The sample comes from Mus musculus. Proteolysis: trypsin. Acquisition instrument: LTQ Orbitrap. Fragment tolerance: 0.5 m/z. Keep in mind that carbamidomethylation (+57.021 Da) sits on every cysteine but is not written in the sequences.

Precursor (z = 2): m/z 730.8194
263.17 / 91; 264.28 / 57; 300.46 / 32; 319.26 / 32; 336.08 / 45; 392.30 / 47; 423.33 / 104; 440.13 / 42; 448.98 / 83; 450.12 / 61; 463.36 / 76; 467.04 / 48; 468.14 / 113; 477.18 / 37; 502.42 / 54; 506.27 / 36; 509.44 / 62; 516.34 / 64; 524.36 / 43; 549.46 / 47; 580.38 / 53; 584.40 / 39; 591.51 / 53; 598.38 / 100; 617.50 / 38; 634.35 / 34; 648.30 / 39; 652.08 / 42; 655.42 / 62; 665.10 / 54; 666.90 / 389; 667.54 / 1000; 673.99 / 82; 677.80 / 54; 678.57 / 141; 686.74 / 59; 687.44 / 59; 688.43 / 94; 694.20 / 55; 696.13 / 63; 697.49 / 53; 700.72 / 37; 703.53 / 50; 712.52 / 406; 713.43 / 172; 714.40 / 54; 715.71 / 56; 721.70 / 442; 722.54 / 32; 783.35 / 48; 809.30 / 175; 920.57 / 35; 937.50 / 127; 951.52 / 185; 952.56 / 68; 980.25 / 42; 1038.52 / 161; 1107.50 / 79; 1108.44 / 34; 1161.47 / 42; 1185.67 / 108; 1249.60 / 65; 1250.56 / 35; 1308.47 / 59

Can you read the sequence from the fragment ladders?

The precursor ion (m/z 730.8194, charge 2+) has a neutral mass of 1459.624 Da.

y series (read from the C-terminus; start 19.018, water plus a proton):
y? 300.46: +281.44 = a stretch of undetermined residues
y? 463.36: +162.90 = Y
y? 591.51: +128.15 = K/Q
y? 678.57: +87.06 = S
y? 809.30: +130.73 = M
y? 937.50: +128.20 = K/Q
y? 1038.52: +101.02 = T
y? 1185.67: +147.15 = F
Delta mass, final y ion to intact peptide (MH+): 274.96 = tentatively C(+57.02) + D, or F + K/Q, or K/Q + M(+15.99), order unknown

The b series is read from the N-terminus and starts from a proton (1.007):
b? 423.33: +422.32 = a stretch of undetermined residues
b? 524.36: +101.03 = T
b? 783.35: +258.99 = tentatively C(+57.02) + V, or K/Q + M, order unknown
b? 1161.47: +378.12 = a stretch of undetermined residues
b? 1308.47: +147.00 = F
Last b ion to MH+ minus water: 134.15 = a stretch of undetermined residues

So far the sequence reads {274.96}FT(K/Q)MS(K/Q)YF{134.15}, with masses in place of the unread parts.

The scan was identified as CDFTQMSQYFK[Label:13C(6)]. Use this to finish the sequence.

C[Carbamidomethyl]D weighs 275.058, for the gap of 274.96.
K[Label:13C(6)] weighs 134.115, for the gap of 134.15.
Calculated mass 1459.621 Da; observed 1459.624 Da.

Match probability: 99%
Peak annotations:
300.46 y2
463.36 y3
591.51 y4
678.57 y5
809.30 y6
937.50 y7
1038.52 y8
1185.67 y9
423.33 b3
524.36 b4
783.35 b6
1161.47 b9
1308.47 b10
920.57 y7-17
506.27 b4-18
634.35 b5-18
721.70 parent-18^2+